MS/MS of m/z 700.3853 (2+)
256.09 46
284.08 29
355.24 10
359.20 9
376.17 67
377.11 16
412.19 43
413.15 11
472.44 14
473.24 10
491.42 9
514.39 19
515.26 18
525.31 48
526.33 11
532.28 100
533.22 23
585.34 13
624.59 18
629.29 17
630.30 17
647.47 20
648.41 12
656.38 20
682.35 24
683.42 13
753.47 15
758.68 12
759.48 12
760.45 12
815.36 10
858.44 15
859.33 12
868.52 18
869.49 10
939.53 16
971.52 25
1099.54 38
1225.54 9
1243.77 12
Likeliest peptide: [Carbamidomethyl]-LLQLVEDRGSGR [75%]
Measured neutral mass: 1398.756 Da
Fragment assignments:
532.28	y5+
376.17	y4+
525.31	b4+
256.09	a2+
412.19	b3+
1099.54	y10-NH3+
284.08	b2+
971.52	y9-NH3+
533.22	y5+ M+1
868.52	b7+
630.30	y6-NH3+
629.29	y6-H2O+
377.11	y4+ M+1
858.44	y8-NH3+
753.47	b6+
526.33	b4+ M+1
413.15	b3+ M+1
869.49	b7+ M+1
359.20	y4-NH3+
1225.54	b11+

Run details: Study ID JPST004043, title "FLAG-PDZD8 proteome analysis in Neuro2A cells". The origin of the sample is Mus musculus. Sample conditions: strain: Neuro2A; material: anti-FLAG immunoprecipitate from whole cell extract; extract: anti-FLAG affinity purification, SDS-PAGE. Protease: trypsin. Instrument used: LTQ Orbitrap. Fragment m/z values are accurate only to about 0.5.